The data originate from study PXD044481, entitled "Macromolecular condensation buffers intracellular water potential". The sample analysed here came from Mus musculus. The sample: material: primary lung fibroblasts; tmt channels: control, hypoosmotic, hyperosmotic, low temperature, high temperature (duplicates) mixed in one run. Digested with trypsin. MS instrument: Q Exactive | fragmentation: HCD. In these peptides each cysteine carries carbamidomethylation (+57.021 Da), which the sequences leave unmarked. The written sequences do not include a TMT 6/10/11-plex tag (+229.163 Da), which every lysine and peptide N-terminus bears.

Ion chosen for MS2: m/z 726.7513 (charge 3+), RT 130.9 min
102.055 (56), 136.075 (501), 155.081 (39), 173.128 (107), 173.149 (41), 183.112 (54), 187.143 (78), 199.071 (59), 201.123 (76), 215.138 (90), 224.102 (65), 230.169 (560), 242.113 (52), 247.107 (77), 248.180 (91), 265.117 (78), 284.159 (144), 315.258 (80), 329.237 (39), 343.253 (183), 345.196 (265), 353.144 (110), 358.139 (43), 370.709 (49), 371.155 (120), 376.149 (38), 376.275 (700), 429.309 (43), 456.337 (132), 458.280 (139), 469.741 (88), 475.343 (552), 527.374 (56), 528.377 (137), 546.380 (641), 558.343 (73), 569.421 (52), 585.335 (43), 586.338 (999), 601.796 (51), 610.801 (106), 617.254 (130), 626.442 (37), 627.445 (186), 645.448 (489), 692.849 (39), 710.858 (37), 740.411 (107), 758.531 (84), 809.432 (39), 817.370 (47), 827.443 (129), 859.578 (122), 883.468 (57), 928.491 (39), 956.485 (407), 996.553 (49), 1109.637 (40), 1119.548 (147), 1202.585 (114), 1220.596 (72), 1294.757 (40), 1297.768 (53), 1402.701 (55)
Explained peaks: y1 at 376.275; y2 at 475.343; y3 at 546.380; y4 at 645.448; y5 at 758.531; y6 at 859.578; b1 at 345.196; b2 at 458.280; b3 at 586.338; b5 at 740.411; b6 at 827.443; b7 at 956.485; b8 at 1119.548; b9 at 1220.596; b6-H2O at 809.432; b9-H2O at 1202.585; b11-H2O at 1402.701; a3 at 558.343; a7 at 928.491; internal-PG at 155.081; internal-TV-CO at 173.128; internal-TV-H2O at 183.112; internal-TL-CO at 187.143; internal-TV at 201.123; internal-TL at 215.138; internal-PGS-H2O at 224.102; internal-PGS at 242.113; internal-YT-H2O at 247.107; internal-YT at 265.117; internal-PGSE at 371.155; immonium E at 102.055; immonium Y at 136.075; tag ion at 230.169
Potential peptides: {"N(deam)LQPGSEYTVTLVAVK": "99%"}
Modifications: deamidation on N1
Molecular formula: C93[13C]8H166N20[15N]2O30
Observed mass: 2177.232 Da
Residues whose order the peaks leave open: P4-G5